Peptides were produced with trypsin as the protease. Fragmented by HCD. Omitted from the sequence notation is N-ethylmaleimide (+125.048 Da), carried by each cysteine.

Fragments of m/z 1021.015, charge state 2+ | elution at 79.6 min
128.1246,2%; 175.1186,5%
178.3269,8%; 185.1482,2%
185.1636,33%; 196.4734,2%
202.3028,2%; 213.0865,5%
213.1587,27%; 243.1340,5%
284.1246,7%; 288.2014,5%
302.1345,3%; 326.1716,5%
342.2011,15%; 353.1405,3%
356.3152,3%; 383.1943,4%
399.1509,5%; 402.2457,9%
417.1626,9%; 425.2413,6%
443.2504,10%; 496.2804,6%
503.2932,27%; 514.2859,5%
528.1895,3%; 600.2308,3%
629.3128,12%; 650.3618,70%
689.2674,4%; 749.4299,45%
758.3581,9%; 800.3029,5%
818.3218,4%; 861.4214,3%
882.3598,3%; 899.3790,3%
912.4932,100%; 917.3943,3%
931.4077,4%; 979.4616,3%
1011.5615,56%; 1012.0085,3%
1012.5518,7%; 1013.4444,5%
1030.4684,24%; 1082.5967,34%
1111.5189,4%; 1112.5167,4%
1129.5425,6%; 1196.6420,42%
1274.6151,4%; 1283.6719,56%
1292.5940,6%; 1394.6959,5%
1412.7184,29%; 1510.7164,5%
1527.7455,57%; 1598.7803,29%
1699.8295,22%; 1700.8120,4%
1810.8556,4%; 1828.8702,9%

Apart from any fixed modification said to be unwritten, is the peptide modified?
No reportable modification.

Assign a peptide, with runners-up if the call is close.
VIETADESNAVYVFTNLR - 0.99

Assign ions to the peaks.
175.1186: y1 | 185.1636: a2 | 213.1587: b2 | 243.1340: int(IE) | 284.1246: int(ETA-H2O) | 288.2014: y2 | 302.1345: int(ETA) | 342.2011: b3 | 402.2457: y3 | 417.1626: int(ETAD) | 425.2413: b4-H2O | 443.2504: b4 | 496.2804: b5-H2O | 503.2932: y4 | 514.2859: b5 | 629.3128: b6 | 650.3618: y5 | 749.4299: y6 | 758.3581: b7 | 912.4932: y7 | 1011.5615: y8 | 1012.0085: parent-H2O^2 | 1013.4444: b10-NH3 | 1030.4684: b10 | 1082.5967: y9 | 1111.5189: b11-H2O | 1112.5167: b11-NH3 | 1129.5425: b11 | 1196.6420: y10 | 1283.6719: y11 | 1292.5940: b12 | 1394.6959: y12-H2O | 1412.7184: y12 | 1510.7164: y13-NH3 | 1527.7455: y13 | 1598.7803: y14 | 1699.8295: y15 | 1810.8556: y16-H2O | 1828.8702: y16

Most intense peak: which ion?
m/z 912.4932 is y7: the last 7 residues (YVFTNLR), charge 1+.